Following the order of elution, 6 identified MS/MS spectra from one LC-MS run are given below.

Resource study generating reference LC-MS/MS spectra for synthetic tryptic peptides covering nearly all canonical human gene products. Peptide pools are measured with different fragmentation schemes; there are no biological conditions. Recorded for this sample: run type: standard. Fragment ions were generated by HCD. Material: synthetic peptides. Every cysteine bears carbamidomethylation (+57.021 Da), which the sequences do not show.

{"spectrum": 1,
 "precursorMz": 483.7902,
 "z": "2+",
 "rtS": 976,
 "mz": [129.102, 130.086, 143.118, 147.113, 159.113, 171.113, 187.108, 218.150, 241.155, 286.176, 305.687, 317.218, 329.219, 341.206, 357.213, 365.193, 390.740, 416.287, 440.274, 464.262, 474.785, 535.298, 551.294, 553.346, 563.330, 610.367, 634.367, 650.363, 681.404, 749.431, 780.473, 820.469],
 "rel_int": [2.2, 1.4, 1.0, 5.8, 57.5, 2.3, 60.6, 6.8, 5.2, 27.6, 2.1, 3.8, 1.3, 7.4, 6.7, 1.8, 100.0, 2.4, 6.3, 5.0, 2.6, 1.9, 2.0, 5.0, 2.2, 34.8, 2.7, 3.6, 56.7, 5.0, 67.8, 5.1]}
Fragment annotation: 129.102 = y1-H2O, 130.086 = y1-NH3, 143.118 = internal-VA-CO, 147.113 = y1, 159.113 = a2, 171.113 = internal-VA, 187.108 = b2, 218.150 = y2, 286.176 = b3, 305.687 = y6++, 317.218 = y3, 329.219 = a4, 341.206 = y7++, 357.213 = b4, 365.193 = internal-VAGH, 390.740 = y8++, 416.287 = y4, 440.274 = y9++, 474.785 = prec-H2O++, 551.294 = b6, 553.346 = y5, 610.367 = y6, 650.363 = b7, 681.404 = y7, 749.431 = b8, 780.473 = y8, 820.469 = b9
Best candidate: SVVAGHVVAK [99%]

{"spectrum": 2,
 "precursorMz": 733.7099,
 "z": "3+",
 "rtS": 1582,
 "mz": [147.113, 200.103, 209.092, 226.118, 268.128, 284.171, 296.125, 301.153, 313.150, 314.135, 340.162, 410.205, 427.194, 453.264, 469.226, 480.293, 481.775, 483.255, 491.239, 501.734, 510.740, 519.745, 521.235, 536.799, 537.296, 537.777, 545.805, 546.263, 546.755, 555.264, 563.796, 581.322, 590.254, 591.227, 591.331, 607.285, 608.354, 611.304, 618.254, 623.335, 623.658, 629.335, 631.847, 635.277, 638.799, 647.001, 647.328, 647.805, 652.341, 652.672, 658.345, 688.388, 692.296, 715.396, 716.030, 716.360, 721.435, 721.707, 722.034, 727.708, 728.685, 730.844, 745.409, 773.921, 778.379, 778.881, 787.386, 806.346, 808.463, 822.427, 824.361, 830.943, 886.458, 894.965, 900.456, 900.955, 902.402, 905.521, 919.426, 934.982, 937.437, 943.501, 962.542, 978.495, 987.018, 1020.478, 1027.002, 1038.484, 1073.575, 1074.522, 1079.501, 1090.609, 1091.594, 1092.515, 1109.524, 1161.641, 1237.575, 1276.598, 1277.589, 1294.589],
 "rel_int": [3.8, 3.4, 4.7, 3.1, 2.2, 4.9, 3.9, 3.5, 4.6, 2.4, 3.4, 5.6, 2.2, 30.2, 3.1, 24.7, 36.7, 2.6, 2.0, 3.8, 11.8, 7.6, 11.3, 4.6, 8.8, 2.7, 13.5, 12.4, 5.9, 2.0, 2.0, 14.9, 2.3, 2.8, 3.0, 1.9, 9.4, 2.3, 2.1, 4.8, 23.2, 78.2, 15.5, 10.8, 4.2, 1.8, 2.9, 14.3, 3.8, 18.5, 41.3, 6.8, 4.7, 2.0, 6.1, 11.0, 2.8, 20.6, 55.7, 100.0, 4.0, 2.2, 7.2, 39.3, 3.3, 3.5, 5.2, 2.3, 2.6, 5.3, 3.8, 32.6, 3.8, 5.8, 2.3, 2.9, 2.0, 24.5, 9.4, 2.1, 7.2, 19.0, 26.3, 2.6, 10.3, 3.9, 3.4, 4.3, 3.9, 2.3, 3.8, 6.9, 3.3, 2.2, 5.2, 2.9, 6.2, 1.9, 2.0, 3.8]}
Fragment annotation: 147.113 = y1, 200.103 = internal-AQ, 209.092 = b2-H2O, 226.118 = internal-PQ, 284.171 = y2, 296.125 = b3-H2O, 301.153 = internal-TAQ, 313.150 = internal-SPQ, 314.135 = b3, 340.162 = internal-PQN, 410.205 = internal-PSPQ, 427.194 = internal-SPQN, 453.264 = y8++, 480.293 = y4, 481.775 = y9++, 521.235 = b5-H2O, 536.799 = y10-H2O++, 537.296 = y10-NH3++, 545.805 = y10++, 581.322 = y11++, 591.331 = y5-NH3, 608.354 = y5, 623.335 = y12-NH3++, 629.335 = y18+++, 631.847 = y12++, 635.277 = b6-H2O, 658.345 = y19+++, 688.388 = y13++, 692.296 = b7-H2O, 721.435 = y6, 727.708 = prec-H2O+++, 745.409 = y14++, 773.921 = y15++, 806.346 = b8-H2O, 808.463 = y7, 822.427 = y16-NH3++, 824.361 = b8, 830.943 = y16++, 886.458 = y17-NH3++, 894.965 = y17++, 905.521 = y8, 919.426 = b9-H2O, 934.982 = y18-NH3++, 937.437 = b9, 943.501 = y18++, 962.542 = y9, 978.495 = y19-NH3++, 987.018 = y19++, 1020.478 = b10-H2O, 1027.002 = b20++, 1038.484 = b10, 1073.575 = y10-NH3, 1090.609 = y10, 1109.524 = b11, 1161.641 = y11, 1237.575 = b12, 1276.598 = b13-H2O
Best candidate: EPSPQNGNITAQGPSIQPVHK [99%]

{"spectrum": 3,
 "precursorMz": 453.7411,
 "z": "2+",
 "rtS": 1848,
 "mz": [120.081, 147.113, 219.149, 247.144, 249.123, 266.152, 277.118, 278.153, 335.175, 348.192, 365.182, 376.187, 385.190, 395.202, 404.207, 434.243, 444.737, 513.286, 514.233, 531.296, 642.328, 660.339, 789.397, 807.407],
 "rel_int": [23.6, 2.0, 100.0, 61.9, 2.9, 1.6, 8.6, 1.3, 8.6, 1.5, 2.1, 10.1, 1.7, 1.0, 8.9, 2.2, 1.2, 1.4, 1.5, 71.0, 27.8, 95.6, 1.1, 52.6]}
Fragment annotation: 120.081 = imm. F, 147.113 = y1, 219.149 = a2, 247.144 = b2, 249.123 = internal-FE-CO, 266.152 = y5++, 277.118 = internal-FE, 278.153 = y2, 335.175 = y3, 348.192 = a3, 376.187 = b3, 385.190 = internal-PVGM, 395.202 = y7-H2O++, 404.207 = y7++, 434.243 = y4, 444.737 = prec-H2O++, 531.296 = y5, 642.328 = y6-H2O, 660.339 = y6, 789.397 = y7-H2O, 807.407 = y7
Best candidate: VFEPVGMK [99%]

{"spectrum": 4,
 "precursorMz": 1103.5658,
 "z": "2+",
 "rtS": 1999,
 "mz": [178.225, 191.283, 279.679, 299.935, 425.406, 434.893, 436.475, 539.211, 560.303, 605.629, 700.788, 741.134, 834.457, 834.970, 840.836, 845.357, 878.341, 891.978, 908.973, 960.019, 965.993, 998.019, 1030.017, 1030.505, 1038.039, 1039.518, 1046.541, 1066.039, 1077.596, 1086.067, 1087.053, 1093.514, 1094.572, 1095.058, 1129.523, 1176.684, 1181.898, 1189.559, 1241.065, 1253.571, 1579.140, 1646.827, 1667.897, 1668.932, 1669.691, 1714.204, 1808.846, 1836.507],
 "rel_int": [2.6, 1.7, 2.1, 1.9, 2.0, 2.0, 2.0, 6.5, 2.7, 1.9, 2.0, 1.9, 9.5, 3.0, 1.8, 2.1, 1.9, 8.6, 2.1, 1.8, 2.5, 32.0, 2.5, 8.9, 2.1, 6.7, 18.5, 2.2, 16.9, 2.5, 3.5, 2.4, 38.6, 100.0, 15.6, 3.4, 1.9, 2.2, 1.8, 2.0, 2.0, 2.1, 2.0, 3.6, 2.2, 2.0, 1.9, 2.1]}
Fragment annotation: 539.211 = b5, 560.303 = y5, 834.457 = y16++, 891.978 = y17++, 908.973 = b18++, 965.993 = b19++, 998.019 = y19++, 1030.505 = b20++, 1038.039 = y20-NH3++, 1046.541 = y20++, 1077.596 = y10, 1094.572 = prec-H2O++, 1095.058 = prec-NH3++, 1129.523 = b11, 1176.684 = y11, 1646.827 = b16, 1667.897 = y16
Best candidate: NPPDDTGPVHVPLGHIVANEK [99%]

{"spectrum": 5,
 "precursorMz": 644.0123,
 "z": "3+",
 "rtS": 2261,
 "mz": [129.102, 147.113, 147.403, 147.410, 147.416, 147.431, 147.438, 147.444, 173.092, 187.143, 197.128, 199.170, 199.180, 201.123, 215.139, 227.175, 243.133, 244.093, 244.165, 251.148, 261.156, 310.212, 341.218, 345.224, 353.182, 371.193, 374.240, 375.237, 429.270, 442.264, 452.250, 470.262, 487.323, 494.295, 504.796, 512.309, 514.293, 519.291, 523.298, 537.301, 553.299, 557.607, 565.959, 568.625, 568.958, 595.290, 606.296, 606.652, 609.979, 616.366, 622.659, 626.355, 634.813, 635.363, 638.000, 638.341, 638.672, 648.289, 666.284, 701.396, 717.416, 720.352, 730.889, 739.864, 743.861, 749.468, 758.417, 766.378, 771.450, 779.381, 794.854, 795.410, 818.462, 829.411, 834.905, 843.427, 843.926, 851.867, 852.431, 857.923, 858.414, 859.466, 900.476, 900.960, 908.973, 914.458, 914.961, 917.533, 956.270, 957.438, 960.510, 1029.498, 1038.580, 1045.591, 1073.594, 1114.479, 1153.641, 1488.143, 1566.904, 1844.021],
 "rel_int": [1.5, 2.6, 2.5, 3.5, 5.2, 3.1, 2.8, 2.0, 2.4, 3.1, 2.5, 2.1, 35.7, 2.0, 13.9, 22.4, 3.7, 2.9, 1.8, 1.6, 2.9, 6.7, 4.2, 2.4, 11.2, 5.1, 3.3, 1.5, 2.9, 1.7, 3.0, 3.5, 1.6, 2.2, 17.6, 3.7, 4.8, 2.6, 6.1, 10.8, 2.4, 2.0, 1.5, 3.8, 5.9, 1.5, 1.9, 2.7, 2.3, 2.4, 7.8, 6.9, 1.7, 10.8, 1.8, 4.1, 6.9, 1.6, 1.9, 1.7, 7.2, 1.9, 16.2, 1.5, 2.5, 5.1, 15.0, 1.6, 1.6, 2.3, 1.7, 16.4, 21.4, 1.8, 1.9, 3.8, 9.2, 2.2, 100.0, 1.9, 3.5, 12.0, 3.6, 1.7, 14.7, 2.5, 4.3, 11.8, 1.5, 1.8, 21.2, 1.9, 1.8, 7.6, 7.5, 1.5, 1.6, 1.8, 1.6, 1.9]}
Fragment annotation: 129.102 = y1-H2O, 147.113 = y1, 199.180 = a2, 201.123 = y2-NH3, 227.175 = b2, 244.093 = internal-NE, 251.148 = internal-LH, 341.218 = b3, 375.237 = y7++, 442.264 = a4, 452.250 = b4-H2O, 470.262 = b4, 568.625 = y16+++, 568.958 = y16+++ isotope, 638.341 = prec-NH3+++, 638.672 = prec-NH3+++ isotope, 730.889 = y14++, 749.468 = y7, 795.410 = y15++, 843.427 = y16-H2O++, 852.431 = y16++, 908.973 = y17++, 1038.580 = y10
Best candidate: LLNEGDLHGMTPLHLAAK [90%]

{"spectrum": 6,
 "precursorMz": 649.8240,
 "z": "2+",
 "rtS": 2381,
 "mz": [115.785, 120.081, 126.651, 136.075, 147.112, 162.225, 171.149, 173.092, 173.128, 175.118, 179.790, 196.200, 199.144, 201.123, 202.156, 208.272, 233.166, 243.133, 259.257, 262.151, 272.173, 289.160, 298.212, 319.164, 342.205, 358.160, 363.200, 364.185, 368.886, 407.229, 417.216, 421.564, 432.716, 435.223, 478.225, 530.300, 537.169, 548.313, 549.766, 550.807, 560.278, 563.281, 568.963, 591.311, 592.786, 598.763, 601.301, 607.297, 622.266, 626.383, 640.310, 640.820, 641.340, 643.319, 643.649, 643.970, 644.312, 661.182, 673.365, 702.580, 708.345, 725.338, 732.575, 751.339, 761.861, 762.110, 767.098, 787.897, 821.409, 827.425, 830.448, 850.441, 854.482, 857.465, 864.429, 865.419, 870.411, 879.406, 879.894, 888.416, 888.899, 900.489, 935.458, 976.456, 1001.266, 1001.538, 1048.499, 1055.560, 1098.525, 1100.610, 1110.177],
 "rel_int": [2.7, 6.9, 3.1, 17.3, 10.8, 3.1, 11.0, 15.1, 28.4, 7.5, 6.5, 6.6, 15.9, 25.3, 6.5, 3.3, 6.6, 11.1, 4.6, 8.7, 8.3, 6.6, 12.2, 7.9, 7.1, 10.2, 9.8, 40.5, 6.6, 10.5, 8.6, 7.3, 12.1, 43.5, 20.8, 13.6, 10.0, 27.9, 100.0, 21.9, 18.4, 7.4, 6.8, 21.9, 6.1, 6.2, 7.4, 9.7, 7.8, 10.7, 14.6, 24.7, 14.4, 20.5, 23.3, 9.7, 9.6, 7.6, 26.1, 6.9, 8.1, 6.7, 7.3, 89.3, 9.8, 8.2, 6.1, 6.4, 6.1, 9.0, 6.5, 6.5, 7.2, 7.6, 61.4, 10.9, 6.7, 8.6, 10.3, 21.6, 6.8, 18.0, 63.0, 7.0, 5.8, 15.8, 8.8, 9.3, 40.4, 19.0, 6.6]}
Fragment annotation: 136.075 = imm. Y, 173.128 = a2, 175.118 = y1, 201.123 = b2, 262.151 = y2, 363.200 = y3, 364.185 = b3, 407.229 = a4, 417.216 = b4-H2O, 432.716 = y7++, 435.223 = b4, 478.225 = y4, 530.300 = b5-H2O, 548.313 = b5, 549.766 = y9++, 591.311 = y5, 640.820 = prec-H2O++, 708.345 = b6, 751.339 = y6, 864.429 = y7, 935.458 = y8, 1098.525 = y9
Best candidate: SLYALCLDTSR [99%]